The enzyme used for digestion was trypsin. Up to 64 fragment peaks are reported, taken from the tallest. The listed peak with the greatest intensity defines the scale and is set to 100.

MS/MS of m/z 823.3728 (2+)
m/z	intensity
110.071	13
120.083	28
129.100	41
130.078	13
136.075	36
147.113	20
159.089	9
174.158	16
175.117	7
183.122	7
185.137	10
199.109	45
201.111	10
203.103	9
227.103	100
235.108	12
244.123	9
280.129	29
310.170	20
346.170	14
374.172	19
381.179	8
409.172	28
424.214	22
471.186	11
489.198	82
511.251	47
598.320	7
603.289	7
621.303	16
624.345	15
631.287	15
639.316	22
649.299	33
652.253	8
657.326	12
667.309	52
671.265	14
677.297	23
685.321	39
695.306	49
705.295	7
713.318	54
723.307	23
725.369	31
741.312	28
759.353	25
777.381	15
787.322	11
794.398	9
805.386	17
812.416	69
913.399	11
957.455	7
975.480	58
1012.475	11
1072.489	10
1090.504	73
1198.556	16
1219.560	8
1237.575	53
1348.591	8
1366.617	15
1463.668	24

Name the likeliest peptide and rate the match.
[Gln->pyro-Glu]-QAPEFDYSTLSNYK, 99%

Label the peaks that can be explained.
immonium F 120.083, immonium Y 136.075, y1 147.113, PE-CO internal 199.109, PE internal 227.103, b3 280.129, PEF internal 374.172, a4 381.179, b4 409.172, y3 424.214, PEFD internal 489.198, y4 511.251, b6 671.265, y7-H2O 794.398, y7 812.416, y8 975.480, y9-H2O 1072.489, y9 1090.504, y10-H2O 1219.560, y10 1237.575, y11 1366.617, y12 1463.668

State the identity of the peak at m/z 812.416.
The peak at m/z 812.416 is y7: the last 7 residues (STLSNYK), charge 1+.

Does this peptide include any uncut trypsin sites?
No site was missed.

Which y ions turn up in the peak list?
y1, y3, y4, y7, y8, y9, y10, y11 and y12.

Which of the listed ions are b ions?
b3, b4 and b6.